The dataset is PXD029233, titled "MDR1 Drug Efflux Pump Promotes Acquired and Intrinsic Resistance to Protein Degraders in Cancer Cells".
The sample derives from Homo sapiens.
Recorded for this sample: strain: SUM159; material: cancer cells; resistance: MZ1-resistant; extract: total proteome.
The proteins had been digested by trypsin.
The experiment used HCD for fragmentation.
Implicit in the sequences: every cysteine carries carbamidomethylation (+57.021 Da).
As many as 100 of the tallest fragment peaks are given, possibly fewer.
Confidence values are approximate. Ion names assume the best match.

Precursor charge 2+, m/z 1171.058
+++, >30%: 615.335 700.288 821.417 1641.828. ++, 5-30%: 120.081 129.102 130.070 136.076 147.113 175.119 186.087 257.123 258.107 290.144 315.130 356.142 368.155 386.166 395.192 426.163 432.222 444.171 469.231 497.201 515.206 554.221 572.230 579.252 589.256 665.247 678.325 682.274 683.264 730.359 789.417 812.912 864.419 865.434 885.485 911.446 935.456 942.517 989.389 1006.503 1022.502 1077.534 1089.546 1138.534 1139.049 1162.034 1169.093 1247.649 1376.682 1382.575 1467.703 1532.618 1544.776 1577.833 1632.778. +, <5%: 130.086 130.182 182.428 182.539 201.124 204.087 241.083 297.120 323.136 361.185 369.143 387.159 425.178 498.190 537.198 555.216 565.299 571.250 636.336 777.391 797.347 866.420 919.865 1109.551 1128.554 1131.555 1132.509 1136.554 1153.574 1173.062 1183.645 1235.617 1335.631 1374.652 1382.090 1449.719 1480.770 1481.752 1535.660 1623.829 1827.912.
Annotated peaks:
175.119	y1
290.144	y2
361.185	y3
432.222	y4
579.252	y5
678.325	y6
777.391	y7
864.419	y8
935.456	y9
1006.503	y10
1077.534	y11
1247.649	y13
1376.682	y14
1544.776	y16
1641.828	y17
821.417	y17^2+
257.123	b3
386.166	b4
515.206	b5
572.230	b6
700.288	b7
797.347	b8
1335.631	b14
1183.645	y13-CH4SO
1480.770	y16-CH4SO
1577.833	y17-CH4SO
1623.829	y17-H2O
789.417	y17-CH4SO^2+
812.912	y17-NH3^2+
368.155	b4-H2O
369.143	b4-NH3
497.201	b5-H2O
498.190	b5-NH3
554.221	b6-H2O
682.274	b7-H2O
683.264	b7-NH3
1162.034	prec-H2O^2+
186.087	int(GQ)
258.107	int(QE)
297.120	int(GQE-H2O)
315.130	int(GQE)
395.192	int(PPAE)
444.171	int(GQEE)
565.299	int(PPAEGL)
Candidate: AGQEEGQPPAEGLAAASVVM[Oxidation]AADR
Posterior probability: 99%
Modified residues: oxidation on M20; Theoretical neutral mass: 2340.1016 Da; Intensity explained: 61%; Backbone bonds with an ion: 19 of 23; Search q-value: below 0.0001; Organism: Homo sapiens; Precursor neutral mass: 2340.101 Da; Stretches of unproven order: A1-Q3, P9-A10, G12-L13